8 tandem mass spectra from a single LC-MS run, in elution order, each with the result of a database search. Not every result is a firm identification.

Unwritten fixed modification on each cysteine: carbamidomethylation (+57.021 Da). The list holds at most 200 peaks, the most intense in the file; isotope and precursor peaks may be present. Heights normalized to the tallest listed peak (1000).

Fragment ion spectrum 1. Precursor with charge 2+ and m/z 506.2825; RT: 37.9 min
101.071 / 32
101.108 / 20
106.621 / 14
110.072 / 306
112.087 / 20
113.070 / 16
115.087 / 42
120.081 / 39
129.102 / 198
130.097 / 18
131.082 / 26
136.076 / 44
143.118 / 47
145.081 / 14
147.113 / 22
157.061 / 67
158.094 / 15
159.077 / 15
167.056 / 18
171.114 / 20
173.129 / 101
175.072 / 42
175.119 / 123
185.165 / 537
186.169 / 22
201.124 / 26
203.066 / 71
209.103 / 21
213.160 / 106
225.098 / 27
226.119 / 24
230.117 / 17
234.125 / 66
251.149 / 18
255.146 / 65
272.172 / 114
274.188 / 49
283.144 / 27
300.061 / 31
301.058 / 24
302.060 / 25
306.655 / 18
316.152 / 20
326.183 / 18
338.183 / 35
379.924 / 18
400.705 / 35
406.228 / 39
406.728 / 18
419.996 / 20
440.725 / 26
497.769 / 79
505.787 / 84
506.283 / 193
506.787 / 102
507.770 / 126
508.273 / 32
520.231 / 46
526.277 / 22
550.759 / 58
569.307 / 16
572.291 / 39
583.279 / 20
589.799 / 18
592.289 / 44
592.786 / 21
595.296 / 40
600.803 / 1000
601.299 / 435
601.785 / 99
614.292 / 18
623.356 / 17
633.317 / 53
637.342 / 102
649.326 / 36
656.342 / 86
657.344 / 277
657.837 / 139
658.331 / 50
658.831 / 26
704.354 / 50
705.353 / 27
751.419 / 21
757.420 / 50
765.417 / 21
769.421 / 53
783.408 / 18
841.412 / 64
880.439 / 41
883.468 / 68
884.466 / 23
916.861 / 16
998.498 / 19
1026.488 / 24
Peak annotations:
a1 101.11
immonium H 110.07
b2-NH3 226.12
y2 255.15
y3 326.18
precursor-NH3²⁺ 497.77
precursor²⁺ 506.28
precursor²⁺ M+1 506.79
y6 569.31
y7 656.34
y8-H2O 751.42
b8 757.42
y8 769.42
y9 883.47
y9 M+1 884.47
Top hit: KNISSGVAHV
Posterior probability: 90%
Mods: none | Order not shown by the fragments: S5-V7, H9-V10

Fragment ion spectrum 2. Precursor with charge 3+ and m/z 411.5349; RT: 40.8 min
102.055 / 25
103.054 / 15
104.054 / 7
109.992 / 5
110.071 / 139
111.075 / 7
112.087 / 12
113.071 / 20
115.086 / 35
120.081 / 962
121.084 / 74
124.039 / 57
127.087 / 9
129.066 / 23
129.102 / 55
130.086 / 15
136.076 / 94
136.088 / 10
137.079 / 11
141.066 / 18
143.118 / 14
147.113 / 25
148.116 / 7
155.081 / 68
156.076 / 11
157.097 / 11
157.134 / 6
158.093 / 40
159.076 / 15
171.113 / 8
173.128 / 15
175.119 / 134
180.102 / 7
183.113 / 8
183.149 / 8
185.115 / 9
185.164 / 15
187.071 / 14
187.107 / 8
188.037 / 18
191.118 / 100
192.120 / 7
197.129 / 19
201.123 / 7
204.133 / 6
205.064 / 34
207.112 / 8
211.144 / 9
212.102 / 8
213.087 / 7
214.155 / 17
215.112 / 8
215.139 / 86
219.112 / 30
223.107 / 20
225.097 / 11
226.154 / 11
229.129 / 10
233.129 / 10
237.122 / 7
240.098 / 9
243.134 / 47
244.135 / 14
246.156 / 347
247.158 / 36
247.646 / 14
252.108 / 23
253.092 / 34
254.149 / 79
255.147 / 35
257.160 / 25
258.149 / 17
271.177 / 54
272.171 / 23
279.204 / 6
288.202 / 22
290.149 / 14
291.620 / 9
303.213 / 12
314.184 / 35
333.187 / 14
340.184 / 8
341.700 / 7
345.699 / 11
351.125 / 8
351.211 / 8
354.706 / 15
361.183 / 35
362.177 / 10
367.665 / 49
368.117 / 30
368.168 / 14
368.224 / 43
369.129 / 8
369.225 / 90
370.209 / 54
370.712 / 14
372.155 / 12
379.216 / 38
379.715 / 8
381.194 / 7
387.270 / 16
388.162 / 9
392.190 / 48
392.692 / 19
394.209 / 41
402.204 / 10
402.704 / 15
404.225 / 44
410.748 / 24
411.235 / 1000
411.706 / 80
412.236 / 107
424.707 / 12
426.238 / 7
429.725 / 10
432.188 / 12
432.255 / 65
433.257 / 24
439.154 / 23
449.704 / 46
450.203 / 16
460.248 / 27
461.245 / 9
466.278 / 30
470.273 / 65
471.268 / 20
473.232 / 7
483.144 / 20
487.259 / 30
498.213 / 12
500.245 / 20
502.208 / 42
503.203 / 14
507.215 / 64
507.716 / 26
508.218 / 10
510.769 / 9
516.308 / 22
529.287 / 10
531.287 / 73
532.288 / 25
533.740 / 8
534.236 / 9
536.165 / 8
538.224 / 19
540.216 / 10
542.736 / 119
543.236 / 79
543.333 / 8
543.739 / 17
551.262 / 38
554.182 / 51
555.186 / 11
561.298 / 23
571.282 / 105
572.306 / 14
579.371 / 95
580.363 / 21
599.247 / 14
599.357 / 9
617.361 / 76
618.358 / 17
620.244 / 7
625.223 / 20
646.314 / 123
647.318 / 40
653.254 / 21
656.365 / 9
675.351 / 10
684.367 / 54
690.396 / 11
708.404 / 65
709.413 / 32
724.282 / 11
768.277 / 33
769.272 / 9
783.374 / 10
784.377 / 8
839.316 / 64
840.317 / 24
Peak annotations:
immonium H 110.07
immonium H M+1 111.08
immonium R-NH3 112.09
immonium Y 136.08
immonium Y M+1 137.08
y1-NH3 158.09
y1 175.12
y3²⁺ 185.12
a2 223.11
y2-NH3 255.15
y2 272.17
b5-NH3²⁺ 291.62
y3-H2O 351.21
y3 369.23
b3 388.16
b7²⁺ 432.19
y4 470.27
b4 502.21
Top hit: SYHNPYTPPR with an M+1 precursor
Posterior probability: 80%
Also possible: something unlisted, 20%

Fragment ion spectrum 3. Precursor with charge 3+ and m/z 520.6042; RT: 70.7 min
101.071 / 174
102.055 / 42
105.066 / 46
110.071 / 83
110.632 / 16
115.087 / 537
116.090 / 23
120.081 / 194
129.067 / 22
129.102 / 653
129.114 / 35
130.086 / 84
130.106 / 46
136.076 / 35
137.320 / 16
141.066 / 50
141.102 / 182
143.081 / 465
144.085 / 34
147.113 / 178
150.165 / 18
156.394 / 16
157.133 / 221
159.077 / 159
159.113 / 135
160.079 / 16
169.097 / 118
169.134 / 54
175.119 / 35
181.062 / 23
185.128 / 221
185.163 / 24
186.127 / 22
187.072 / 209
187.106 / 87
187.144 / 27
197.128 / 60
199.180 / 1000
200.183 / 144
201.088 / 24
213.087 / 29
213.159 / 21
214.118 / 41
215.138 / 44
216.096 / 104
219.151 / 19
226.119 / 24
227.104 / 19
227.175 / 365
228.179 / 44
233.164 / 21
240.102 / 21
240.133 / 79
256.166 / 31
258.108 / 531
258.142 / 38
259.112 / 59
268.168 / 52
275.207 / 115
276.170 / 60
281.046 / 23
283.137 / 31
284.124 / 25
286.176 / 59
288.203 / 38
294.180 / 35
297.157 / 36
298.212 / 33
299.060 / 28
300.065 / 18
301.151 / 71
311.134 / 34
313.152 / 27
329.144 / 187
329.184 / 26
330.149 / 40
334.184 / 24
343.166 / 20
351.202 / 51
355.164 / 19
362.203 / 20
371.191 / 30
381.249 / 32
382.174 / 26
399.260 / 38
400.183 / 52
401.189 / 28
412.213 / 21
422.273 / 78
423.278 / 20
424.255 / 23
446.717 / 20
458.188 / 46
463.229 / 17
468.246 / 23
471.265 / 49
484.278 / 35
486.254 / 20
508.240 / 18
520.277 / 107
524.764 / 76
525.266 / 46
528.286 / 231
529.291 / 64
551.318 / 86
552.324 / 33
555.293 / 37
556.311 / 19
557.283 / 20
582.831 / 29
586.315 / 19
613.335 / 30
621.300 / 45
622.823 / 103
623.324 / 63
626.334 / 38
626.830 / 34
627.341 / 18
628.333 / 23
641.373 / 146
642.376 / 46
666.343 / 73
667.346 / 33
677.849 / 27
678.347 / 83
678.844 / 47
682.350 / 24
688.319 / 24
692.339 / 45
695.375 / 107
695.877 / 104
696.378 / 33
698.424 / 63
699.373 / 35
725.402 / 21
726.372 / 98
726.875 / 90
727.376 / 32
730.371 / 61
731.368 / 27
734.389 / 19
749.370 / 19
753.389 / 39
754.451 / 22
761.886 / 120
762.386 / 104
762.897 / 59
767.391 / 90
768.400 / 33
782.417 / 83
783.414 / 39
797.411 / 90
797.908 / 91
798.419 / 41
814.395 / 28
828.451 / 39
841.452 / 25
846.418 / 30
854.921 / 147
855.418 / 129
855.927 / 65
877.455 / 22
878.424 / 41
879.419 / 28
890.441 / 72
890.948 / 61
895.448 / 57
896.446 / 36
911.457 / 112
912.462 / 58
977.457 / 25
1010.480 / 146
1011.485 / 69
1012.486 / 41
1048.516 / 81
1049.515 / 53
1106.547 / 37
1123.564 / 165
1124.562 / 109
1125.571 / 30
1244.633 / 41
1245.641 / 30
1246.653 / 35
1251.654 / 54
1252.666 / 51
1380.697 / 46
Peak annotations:
immonium Q 101.07
immonium E 102.06
immonium H 110.07
immonium F 120.08
y1-H2O 129.10
y1-NH3 130.09
y1-H2O M+1 130.11
y1 147.11
a2 159.11
b2-H2O 169.10
b2 187.11
y2-H2O 276.17
y2 294.18
b3-H2O 297.16
y3 351.20
b4 412.21
y10²⁺ 524.76
y10²⁺ M+1 525.27
y5 555.29
y12²⁺ 622.82
y12²⁺ M+1 623.32
y13-H2O²⁺ 677.85
y13-NH3²⁺ 678.35
y13-NH3²⁺ M+1 678.84
y7 725.40
y14²⁺ 730.37
y8 782.42
y8 M+1 783.41
y9 911.46
y9 M+1 912.46
y10 1048.52
y10 M+1 1049.52
y12 1244.63
y12 M+1 1245.64
y12 M+2 1246.65
Top hit: VSQPVHEGGLGFGFK with an M+1 precursor
Posterior probability: 99%
Mods: none | Order not shown by the fragments: G9-L10, G11-F12

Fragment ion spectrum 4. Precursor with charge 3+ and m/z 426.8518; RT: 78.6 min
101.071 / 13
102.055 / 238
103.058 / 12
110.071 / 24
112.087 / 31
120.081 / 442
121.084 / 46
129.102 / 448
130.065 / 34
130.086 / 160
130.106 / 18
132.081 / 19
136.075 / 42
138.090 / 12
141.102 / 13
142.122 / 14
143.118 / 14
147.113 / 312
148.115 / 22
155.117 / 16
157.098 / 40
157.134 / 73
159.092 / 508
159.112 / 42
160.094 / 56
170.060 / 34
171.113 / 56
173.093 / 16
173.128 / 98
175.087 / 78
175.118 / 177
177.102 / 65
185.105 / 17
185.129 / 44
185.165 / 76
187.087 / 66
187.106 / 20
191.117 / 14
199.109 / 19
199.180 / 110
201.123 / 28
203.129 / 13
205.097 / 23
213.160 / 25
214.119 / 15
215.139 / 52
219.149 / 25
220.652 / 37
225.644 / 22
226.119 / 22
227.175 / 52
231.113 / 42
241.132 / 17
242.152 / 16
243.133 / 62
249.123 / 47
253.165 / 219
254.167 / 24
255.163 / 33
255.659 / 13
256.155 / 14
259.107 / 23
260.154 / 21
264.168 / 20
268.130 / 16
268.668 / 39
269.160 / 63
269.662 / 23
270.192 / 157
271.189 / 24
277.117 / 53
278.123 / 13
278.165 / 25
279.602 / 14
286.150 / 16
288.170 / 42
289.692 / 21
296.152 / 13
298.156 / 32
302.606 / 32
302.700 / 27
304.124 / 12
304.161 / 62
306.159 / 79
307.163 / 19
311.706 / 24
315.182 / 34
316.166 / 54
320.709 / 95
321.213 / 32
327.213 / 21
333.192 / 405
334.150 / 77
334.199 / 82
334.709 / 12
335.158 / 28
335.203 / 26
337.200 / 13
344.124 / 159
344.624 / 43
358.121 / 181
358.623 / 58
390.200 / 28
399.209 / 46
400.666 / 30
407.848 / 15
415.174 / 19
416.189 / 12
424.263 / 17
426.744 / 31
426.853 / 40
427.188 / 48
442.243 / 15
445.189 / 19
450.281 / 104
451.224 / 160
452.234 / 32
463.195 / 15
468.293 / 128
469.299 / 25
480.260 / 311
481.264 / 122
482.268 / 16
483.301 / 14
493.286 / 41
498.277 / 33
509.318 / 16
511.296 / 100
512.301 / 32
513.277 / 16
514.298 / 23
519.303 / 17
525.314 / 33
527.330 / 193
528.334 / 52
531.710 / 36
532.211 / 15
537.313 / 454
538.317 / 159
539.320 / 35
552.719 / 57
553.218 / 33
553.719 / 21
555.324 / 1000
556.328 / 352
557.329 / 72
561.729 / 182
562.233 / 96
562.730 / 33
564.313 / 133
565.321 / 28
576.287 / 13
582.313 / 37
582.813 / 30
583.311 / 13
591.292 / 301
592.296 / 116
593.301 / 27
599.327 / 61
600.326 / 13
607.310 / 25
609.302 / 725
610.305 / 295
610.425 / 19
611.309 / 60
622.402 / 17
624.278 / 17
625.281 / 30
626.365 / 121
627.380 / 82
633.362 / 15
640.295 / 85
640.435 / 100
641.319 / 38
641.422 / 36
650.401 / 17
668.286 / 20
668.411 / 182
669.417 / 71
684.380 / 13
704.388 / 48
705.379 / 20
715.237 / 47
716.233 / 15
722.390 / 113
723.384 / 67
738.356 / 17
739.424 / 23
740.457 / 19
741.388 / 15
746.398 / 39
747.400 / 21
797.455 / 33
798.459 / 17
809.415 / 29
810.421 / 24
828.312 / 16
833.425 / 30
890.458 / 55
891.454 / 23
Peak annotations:
immonium E 102.06
immonium E M+1 103.06
immonium R-NH3 112.09
immonium F 120.08
immonium F M+1 121.08
a2 129.10
a2 M+1 130.11
immonium Y 136.08
b2 157.10
y1 175.12
b3 214.12
y3²⁺ 226.12
y2-H2O 286.15
y2 304.16
y10³⁺ 407.85
precursor³⁺ 426.85
precursor³⁺ M+1 427.19
y3 451.22
y9-H2O²⁺ 552.72
y9-H2O²⁺ M+1 553.22
y9-H2O²⁺ M+2 553.72
y9²⁺ 561.73
y9²⁺ M+1 562.23
y9²⁺ M+2 562.73
y4 564.31
y4 M+1 565.32
b7 715.24
b8 828.31
Top hit: GVGNYGEIFER plus a calcium ion in place of two protons (+37.947 Da), site not determined
Posterior probability: 45%
Also possible: something unlisted, 55%

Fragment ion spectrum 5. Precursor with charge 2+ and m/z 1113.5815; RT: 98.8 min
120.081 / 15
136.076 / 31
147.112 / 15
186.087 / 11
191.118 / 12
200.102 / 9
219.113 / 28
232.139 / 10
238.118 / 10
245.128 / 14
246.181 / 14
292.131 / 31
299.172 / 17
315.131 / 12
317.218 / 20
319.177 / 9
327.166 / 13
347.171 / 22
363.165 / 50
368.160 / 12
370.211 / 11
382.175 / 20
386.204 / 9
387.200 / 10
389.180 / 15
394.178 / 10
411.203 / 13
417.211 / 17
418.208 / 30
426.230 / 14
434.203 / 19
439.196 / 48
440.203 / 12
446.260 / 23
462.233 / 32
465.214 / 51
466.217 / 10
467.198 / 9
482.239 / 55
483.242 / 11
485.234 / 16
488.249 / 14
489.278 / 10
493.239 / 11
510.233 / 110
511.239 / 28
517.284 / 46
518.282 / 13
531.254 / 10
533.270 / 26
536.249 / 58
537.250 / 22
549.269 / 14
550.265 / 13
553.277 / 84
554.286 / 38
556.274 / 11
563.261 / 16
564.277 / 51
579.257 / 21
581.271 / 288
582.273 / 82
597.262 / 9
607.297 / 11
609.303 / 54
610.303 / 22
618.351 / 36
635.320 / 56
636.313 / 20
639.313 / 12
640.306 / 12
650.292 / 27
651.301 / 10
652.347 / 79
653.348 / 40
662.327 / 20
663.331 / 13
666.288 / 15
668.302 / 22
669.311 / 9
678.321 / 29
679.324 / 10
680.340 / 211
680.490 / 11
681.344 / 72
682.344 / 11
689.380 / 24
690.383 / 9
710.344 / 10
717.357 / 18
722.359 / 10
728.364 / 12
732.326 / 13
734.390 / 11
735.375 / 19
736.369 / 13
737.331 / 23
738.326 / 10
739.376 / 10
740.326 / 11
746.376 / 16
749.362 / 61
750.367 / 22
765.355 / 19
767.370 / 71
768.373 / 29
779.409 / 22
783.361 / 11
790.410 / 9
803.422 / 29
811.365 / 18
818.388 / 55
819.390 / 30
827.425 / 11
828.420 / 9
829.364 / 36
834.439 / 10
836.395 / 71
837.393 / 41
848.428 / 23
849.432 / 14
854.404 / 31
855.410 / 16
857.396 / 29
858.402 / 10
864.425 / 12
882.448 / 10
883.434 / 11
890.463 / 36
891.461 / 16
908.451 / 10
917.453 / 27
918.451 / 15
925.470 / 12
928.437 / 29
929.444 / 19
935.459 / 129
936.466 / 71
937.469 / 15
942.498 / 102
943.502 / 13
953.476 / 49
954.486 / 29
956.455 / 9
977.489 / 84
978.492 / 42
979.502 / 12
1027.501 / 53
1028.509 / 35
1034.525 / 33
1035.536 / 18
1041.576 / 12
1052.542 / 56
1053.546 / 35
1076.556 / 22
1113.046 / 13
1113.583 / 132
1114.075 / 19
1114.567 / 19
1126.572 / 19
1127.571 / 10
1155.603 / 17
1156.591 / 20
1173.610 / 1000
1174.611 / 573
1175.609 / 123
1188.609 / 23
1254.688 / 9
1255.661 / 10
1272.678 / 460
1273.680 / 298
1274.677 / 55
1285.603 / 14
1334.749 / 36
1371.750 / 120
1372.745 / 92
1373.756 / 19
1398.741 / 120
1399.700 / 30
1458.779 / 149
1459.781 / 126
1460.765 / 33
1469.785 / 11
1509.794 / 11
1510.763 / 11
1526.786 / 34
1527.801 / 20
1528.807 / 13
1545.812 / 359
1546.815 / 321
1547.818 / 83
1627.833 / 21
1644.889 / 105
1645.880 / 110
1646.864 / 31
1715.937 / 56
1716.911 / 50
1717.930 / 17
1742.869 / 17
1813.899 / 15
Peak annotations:
immonium F 120.08
immonium Y 136.08
y1 147.11
int(NA) 186.09
a2 191.12
int(GAA) 200.10
b2 219.11
y2 246.18
int(YGA) 292.13
int(GAAV) 299.17
y3 317.22
int(YGAA) 363.17
int(FYG) 368.16
b3 382.18
a4 411.20
b4 439.20
b4 M+1 440.20
y4 446.26
a5 482.24
a5 M+1 483.24
int(PVSSN) 485.23
b5 510.23
b5 M+1 511.24
a6 553.28
a6 M+1 554.29
int(PVSSNA) 556.27
b6-H2O 563.26
b6 581.27
b6 M+1 582.27
y6 618.35
a7 652.35
a7 M+1 653.35
b7-H2O 662.33
b7-H2O M+1 663.33
b7 680.34
b7 M+1 681.34
b7 M+2 682.34
y7 689.38
y7 M+1 690.38
a8 739.38
b8-H2O 749.36
b8-H2O M+1 750.37
b8 767.37
b8 M+1 768.37
y8 803.42
b9-H2O 836.40
b9-H2O M+1 837.39
b9 854.40
b9 M+1 855.41
y9 890.46
y9 M+1 891.46
b10-H2O 935.46
b10-H2O M+1 936.47
b10-H2O M+2 937.47
b10 953.48
b10 M+1 954.49
y10 977.49
y10 M+1 978.49
y10 M+2 979.50
b11-H2O 1034.53
b11-H2O M+1 1035.54
b11 1052.54
b11 M+1 1053.55
y11 1076.56
y12-H2O 1155.60
y12-NH3 1156.59
y12 1173.61
y12 M+1 1174.61
y12 M+2 1175.61
y13-NH3 1255.66
y13 1272.68
y13 M+1 1273.68
y13 M+2 1274.68
y14 1371.75
y14 M+1 1372.75
y14 M+2 1373.76
y15 1458.78
y15 M+1 1459.78
y16 1545.81
y16 M+1 1546.82
y16 M+2 1547.82
y17 1644.89
y17 M+1 1645.88
Top hit: AFYGAAVSSVVPVSSNATAEAVK with an M+1 precursor
Posterior probability: 99%
Mods: none | Order not shown by the fragments: A1-F2, T18-A19

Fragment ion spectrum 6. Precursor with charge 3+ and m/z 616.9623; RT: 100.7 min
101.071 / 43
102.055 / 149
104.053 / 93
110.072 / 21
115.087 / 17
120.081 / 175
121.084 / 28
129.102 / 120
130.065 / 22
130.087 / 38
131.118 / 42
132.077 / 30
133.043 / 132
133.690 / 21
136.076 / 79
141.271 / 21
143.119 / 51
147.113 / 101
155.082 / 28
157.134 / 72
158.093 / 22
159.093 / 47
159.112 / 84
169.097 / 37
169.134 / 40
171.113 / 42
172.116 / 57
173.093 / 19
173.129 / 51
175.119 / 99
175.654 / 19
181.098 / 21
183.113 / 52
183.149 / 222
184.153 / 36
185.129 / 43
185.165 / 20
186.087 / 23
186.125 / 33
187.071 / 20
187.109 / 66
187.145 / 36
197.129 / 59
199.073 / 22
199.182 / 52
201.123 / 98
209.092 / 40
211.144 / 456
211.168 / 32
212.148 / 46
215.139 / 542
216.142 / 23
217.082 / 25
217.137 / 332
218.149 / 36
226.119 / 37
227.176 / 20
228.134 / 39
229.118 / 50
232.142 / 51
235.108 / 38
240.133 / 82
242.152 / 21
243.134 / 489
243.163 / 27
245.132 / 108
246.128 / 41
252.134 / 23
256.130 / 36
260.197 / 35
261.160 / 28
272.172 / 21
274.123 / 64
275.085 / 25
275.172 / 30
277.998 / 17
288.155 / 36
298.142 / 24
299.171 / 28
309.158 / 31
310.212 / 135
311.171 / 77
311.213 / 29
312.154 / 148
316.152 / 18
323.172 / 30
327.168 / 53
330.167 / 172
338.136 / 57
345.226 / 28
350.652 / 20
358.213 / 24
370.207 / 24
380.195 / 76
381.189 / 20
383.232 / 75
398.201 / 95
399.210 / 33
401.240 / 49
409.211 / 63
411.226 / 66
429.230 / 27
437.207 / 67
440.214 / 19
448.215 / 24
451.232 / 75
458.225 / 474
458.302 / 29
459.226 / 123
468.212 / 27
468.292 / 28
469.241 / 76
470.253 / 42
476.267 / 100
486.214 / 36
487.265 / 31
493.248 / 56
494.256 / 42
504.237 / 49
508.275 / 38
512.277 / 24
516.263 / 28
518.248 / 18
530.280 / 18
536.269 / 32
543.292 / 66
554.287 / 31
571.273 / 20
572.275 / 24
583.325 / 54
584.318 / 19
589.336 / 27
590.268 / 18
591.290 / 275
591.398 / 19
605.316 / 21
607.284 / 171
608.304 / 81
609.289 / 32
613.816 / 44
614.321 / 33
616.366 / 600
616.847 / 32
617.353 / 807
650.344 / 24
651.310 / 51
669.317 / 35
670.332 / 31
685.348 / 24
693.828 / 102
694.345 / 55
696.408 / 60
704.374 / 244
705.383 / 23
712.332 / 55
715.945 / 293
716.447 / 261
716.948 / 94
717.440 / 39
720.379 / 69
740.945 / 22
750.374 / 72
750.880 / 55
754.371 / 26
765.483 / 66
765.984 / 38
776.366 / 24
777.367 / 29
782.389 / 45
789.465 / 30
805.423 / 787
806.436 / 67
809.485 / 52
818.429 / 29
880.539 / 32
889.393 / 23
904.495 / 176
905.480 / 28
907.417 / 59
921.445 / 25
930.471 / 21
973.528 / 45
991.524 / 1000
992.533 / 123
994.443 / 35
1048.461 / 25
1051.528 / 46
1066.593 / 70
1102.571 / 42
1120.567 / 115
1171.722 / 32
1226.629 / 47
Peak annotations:
a1 102.06
immonium M 104.05
y1-H2O 129.10
y1-NH3 130.09
immonium C(cam) 133.04
y1 147.11
y2-NH3 201.12
b2-H2O 209.09
y2 218.15
y3 275.17
b3-H2O 338.14
b4-H2O 437.21
y5 493.25
b5-H2O 536.27
b5 554.29
y6-NH3 590.27
y6 607.28
b6-H2O 651.31
b6 669.32
y7 720.38
b7 782.39
y9 994.44
y10-NH3 1048.46
Top hit: EPEVVDLANCLNAM[+15.9949]GAK with an M+2 precursor
Posterior probability: 90%
Mods: oxidation on M14 | Order not shown by the fragments: E1-V5, N9-C10, A13-M14

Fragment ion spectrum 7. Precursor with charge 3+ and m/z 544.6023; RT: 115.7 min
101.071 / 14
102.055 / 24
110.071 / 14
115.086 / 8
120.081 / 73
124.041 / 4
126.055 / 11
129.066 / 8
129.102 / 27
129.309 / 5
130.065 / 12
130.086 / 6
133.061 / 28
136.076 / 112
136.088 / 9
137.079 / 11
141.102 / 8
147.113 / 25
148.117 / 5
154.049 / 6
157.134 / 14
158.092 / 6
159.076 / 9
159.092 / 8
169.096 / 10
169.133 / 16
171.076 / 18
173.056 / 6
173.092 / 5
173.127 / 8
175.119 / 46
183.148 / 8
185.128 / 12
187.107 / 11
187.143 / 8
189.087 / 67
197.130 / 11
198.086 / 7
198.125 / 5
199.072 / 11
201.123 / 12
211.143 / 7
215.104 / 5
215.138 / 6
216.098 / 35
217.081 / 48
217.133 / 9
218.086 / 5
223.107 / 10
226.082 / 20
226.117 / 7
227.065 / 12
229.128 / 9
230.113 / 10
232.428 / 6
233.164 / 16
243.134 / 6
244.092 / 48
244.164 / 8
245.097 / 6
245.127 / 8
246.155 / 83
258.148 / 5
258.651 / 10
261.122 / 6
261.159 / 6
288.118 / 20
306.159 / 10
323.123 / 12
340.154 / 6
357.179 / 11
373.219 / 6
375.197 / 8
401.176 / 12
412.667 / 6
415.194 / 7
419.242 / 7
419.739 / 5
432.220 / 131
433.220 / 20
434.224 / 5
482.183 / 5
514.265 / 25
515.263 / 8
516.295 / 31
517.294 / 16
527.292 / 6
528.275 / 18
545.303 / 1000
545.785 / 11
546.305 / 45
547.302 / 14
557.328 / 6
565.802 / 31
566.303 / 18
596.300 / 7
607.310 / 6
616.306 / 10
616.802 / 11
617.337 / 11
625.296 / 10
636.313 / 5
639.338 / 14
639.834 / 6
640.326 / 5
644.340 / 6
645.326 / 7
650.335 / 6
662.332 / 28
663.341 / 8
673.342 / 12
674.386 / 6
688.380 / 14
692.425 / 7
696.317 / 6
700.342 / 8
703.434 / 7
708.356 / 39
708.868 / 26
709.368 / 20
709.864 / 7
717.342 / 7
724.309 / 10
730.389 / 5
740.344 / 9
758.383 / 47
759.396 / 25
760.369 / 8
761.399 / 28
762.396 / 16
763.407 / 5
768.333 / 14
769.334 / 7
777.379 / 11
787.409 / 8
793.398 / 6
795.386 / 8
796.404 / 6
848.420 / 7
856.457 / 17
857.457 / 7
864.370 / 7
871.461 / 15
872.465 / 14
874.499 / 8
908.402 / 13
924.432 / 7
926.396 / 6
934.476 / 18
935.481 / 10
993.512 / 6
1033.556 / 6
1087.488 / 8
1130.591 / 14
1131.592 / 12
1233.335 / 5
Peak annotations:
immonium E 102.06
immonium Y 136.08
immonium Y M+1 137.08
y1-NH3 158.09
y1 175.12
a2 189.09
b2-H2O 199.07
b2 217.08
b2 M+1 218.09
y2-NH3 229.13
y2 246.16
b3 288.12
y3 375.20
y4-NH3 415.19
y4 432.22
y4 M+1 433.22
y4 M+2 434.22
y5-H2O 527.29
y5-NH3 528.28
y7-H2O 777.38
y8-H2O 848.42
b9 924.43
b10 1087.49
Top hit: SEALTELASYLGEAR with a sodium ion in place of a proton (+21.982 Da) (unlocalised)
Posterior probability: 90%

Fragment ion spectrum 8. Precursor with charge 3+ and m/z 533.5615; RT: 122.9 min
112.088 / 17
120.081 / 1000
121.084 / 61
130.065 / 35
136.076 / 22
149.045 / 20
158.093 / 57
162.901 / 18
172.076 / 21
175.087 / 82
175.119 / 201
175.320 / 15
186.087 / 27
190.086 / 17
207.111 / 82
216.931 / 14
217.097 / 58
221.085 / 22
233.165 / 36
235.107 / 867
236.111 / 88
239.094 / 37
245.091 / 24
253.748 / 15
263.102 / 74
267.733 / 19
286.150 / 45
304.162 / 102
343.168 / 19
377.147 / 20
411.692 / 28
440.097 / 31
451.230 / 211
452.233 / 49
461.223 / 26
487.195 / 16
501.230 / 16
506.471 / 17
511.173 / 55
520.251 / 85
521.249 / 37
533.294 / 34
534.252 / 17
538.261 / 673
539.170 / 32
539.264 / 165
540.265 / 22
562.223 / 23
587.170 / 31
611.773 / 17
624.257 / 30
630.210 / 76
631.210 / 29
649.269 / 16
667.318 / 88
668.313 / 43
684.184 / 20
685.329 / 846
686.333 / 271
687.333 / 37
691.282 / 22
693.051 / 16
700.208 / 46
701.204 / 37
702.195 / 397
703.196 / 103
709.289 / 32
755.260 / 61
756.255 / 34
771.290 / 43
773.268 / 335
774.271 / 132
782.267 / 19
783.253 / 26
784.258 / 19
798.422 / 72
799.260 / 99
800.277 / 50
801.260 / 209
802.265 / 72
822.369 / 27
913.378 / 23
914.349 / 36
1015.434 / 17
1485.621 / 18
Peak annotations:
immonium R-NH3 112.09
immonium F 120.08
immonium F M+1 121.08
y1-NH3 158.09
y1 175.12
int(NA) 186.09
a2 235.11
a2 M+1 236.11
b2-H2O 245.09
b2 263.10
y2-H2O 286.15
y2 304.16
y5²⁺ 343.17
b3 377.15
int(NAD[+23.9581]D) 440.10
y3 451.23
y3 M+1 452.23
y4-H2O 520.25
y4 538.26
y4 M+1 539.26
y4 M+2 540.27
b5 587.17
y10²⁺ 611.77
y5-H2O 667.32
y5-NH3 668.31
b6-H2O 684.18
y5 685.33
y5 M+1 686.33
y5 M+2 687.33
b6 702.20
b6 M+1 703.20
a7 773.27
a7 M+1 774.27
b7-H2O 783.25
b7-H2O M+1 784.26
y6 798.42
b7 801.26
b7 M+1 802.27
b8 914.35
Top hit: DFNADDVIFSFER plus an aluminium ion in place of three protons (+23.958 Da), site not determined
Posterior probability: 90%

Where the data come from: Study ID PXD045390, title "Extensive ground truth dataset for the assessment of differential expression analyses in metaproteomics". The proteins had been digested by trypsin. Fragmentation by HCD; spectra measured on Orbitrap Exploris 480.